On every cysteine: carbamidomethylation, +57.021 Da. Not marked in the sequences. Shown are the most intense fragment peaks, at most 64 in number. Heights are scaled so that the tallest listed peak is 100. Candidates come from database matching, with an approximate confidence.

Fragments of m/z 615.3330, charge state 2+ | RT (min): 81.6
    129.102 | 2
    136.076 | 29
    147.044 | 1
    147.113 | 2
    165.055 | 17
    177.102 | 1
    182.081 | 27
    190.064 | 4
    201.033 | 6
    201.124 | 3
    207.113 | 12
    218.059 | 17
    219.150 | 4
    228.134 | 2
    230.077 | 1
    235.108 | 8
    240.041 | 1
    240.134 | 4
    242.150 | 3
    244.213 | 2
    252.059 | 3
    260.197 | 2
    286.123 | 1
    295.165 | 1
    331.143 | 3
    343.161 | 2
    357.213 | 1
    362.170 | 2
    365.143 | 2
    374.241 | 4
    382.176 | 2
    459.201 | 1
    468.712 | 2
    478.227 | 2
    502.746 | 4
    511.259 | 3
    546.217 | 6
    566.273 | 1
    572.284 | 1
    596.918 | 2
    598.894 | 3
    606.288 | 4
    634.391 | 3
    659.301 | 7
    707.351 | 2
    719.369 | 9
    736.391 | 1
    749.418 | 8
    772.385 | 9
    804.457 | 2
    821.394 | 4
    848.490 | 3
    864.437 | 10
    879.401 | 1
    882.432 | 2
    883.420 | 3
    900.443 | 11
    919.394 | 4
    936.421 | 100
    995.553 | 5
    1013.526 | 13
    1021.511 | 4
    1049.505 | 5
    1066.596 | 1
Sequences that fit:
  YAFVDFINLK (99%)
Molecular formula: C61H88N12O15; Bonds covered: 8 of 9; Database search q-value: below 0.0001; Species: Entamoeba histolytica
Annotated peaks:
ion	m/z
y1	147.113
y2	260.197
y3	374.241
y5	634.391
y6	749.418
y7	848.490
y8	995.553
y9	1066.596
b2	235.108
b3	382.176
y1-H2O	129.102
y3-NH3	357.213
a2	207.113
Y immonium	136.076

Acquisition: This one is from Entamoeba histolytica HM-1:IMSS. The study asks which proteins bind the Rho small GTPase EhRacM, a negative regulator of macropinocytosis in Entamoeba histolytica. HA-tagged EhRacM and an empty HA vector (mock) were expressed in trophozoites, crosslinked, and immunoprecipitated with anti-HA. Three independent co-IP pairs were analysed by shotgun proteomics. Experimental condition: strain: HM-1:IMSS; material: trophozoites; genotype: HA-EhRacM overexpression; treatment: DSP crosslinking; medium: BIS medium; extract: anti-HA co-immunoprecipitation eluate. The protease used was trypsin. MS instrument: Orbitrap Fusion Lumos.